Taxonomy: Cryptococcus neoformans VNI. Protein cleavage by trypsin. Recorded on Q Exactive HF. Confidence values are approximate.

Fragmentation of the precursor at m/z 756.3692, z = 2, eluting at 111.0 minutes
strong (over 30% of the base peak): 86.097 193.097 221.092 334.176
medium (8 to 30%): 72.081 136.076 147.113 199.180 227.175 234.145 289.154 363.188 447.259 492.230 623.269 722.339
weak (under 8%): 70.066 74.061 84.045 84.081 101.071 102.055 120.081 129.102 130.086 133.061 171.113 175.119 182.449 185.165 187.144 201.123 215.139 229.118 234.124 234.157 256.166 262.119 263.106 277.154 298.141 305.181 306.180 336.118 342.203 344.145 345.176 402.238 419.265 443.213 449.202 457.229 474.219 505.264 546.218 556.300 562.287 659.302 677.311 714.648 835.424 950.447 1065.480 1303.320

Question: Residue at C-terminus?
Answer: K, that is, lysine.

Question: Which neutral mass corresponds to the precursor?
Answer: Using (m/z − 1.00728) × 2, the mass is 1510.724 Da.

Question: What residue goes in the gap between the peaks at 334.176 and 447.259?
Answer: Measured gap 113.083 versus residue mass 113.084: a match to leucine or isoleucine (L/I).

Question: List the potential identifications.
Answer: GYLLDDLVMEESK
Probability: 99%

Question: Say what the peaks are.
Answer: imm V 72.081; imm E-H2O 84.045; imm K-NH3 84.081; imm L/I 86.097; imm E 102.055; y1-H2O 129.102; y1-NH3 130.086; imm Y 136.076; y1 147.113; a2 193.097; int LL-CO 199.180; int LD-CO 201.123; b2 221.092; int LL 227.175; int LD 229.118; y2 234.145; int YL 277.154; a3 306.180; b3 334.176; int LLD 342.203; int LDD 344.145; y3-H2O 345.176; y3 363.188; a4 419.265; int DDLV 443.213; b4 447.259; int LLDD 457.229; y4-H2O 474.219; y4 492.230; int YLLD 505.264; b5 562.287; y5 623.269; b6-H2O 659.302; b6 677.311; y6 722.339; y7 835.424; y8 950.447; y9 1065.480